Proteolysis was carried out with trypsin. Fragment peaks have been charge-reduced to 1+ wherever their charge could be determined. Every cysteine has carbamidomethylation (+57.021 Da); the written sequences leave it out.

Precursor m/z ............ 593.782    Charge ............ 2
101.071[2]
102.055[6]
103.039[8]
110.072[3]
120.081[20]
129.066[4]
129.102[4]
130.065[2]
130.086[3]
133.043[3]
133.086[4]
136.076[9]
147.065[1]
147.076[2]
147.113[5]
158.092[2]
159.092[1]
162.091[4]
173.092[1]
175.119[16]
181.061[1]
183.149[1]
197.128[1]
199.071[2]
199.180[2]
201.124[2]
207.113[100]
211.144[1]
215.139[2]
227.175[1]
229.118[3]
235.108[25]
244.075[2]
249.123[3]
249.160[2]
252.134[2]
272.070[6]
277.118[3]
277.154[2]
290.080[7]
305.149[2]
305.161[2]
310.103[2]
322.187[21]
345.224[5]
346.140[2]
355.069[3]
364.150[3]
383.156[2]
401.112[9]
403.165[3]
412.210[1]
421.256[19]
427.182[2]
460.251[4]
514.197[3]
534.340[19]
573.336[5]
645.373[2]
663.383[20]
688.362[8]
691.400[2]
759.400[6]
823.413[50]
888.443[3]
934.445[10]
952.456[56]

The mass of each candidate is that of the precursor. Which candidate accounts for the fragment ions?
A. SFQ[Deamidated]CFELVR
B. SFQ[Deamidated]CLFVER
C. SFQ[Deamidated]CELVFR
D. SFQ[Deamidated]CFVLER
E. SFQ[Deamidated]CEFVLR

Option C, SFQ[Deamidated]CELVFR.

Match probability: 0.99
Annotated peaks:
a2: 207.11
y7: 952.46
y6: 823.41
b2: 235.11
y2: 322.19
y5: 663.38
F immonium: 120.08
y4: 534.34
y3: 421.26
y1: 175.12
y7-H2O: 934.45
internal-Q[Deamidated]C: 290.08
E immonium: 102.06
internal-CEL: 403.17
C(cam) immonium: 133.04
b3: 364.15
internal-FQ[Deamidated]-CO: 249.12
internal-FQ[Deamidated]: 277.12
y2-NH3: 305.16
y1-NH3: 158.09
b3-H2O: 346.14
y5-H2O: 645.37
y6++: 412.21